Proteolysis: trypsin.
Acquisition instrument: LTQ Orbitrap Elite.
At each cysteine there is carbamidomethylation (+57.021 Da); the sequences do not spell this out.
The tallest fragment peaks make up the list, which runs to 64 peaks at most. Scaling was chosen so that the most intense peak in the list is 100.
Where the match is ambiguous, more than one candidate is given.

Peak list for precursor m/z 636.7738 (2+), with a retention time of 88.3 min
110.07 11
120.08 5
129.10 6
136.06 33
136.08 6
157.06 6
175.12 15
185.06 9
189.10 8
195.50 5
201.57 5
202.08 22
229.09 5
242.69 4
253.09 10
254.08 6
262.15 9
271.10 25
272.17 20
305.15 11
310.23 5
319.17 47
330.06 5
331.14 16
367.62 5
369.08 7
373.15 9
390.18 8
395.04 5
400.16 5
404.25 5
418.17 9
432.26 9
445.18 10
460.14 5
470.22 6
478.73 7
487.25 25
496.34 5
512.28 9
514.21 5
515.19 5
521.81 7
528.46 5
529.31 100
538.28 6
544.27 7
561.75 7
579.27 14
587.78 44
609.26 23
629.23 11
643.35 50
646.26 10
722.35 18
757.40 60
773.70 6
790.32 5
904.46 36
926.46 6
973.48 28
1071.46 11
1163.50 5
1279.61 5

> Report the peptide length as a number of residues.
11 residues in total.

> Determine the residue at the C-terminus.
Arginine, written R.

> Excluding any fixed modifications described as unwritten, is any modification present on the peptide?
Yes, phosphorylation on S3.

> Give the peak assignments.
mz,ion
175.12,y(1)
262.15,y(2)
319.17,y(3)
432.26,y(4)
529.31,y(5)
643.35,y(6)
757.40,y(7)
904.46,y(8)
1071.46,y(9)
202.08,b(2)
369.08,b(3)
512.28,y(5)-NH3
973.48,y(9)-H3PO4
487.25,y(9)-H3PO4^2
544.27,y(10)-H3PO4^2
185.06,b(2)-NH3
271.10,b(3)-H3PO4
418.17,b(4)-H3PO4
646.26,b(6)-H3PO4
587.78,precursor-H3PO4^2
229.09,int(NN)
120.08,imm. F

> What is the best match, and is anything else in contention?
1. SNS[Phospho]FNNPLGSR	almost certain